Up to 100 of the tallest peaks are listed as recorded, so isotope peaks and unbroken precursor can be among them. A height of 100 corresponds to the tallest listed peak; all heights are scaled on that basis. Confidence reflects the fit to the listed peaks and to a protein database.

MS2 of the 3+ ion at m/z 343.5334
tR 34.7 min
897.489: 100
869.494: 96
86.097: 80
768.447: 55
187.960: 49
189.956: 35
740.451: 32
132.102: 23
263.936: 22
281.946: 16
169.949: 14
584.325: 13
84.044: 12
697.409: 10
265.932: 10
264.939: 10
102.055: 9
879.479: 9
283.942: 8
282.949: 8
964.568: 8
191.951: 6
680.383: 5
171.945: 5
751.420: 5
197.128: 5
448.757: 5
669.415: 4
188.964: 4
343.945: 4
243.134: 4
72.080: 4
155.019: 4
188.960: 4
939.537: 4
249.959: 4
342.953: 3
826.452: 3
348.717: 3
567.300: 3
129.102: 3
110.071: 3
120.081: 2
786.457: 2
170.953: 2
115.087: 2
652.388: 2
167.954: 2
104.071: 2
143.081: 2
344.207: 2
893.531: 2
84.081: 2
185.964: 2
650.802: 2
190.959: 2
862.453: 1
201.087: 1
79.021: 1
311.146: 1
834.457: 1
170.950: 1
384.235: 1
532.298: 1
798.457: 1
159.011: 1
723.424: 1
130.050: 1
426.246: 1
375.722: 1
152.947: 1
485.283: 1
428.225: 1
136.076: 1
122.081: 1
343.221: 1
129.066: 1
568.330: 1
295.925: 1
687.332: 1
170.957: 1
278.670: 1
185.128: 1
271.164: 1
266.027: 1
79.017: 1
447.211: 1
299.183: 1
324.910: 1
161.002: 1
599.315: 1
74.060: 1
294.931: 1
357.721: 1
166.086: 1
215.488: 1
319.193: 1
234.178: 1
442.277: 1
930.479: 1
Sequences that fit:
  AARERLAEL - 99%
PTMs: none
Elemental formula: C43H77N15O14
Precursor mass error: +0.9 ppm
Matched intensity: 61%
Cleavages seen: 7 of 8
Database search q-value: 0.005
From protein: E3 ubiquitin-protein ligase TRIM56 (TRIM56, Q9BRZ2)
Protein positions: 287-295
Measured neutral mass: 1027.578 Da
Order not fixed by the main ion series: none
Annotated peaks:
y1	132.102
b2	143.081
b3	299.183
b4	428.225
b5	584.325
b6	697.409
b7	768.447
b8	897.489
y2-H2O	243.134
y8-H2O	939.537
b5-NH3	567.300
b6-NH3	680.383
b7-NH3	751.420
b7-H2O++	375.722
b8-H2O	879.479
a2	115.087
a6	669.415
a7	740.451
a8	869.494
int LA	185.128
int AE	201.087
immonium E-H2O	84.044
immonium L/I	86.097
immonium E	102.055

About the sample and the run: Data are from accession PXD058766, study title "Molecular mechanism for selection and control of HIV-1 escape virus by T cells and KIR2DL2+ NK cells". Species listed for the study: Homo sapiens and Human immunodeficiency virus 1. Experimental condition: strain: CD4.221-C*12:02; material: B lymphoblastoid cells; treatment: HIV-1 NL4-3 PolV472A infection; genotype: virus Pol V472A mutant; time: 3 days post infection; extract: HLA class I peptides (W6/32 immunoprecipitation); fraction: odd fraction pool. Prep note: protease digestion skipped. Run on Q Exactive HF.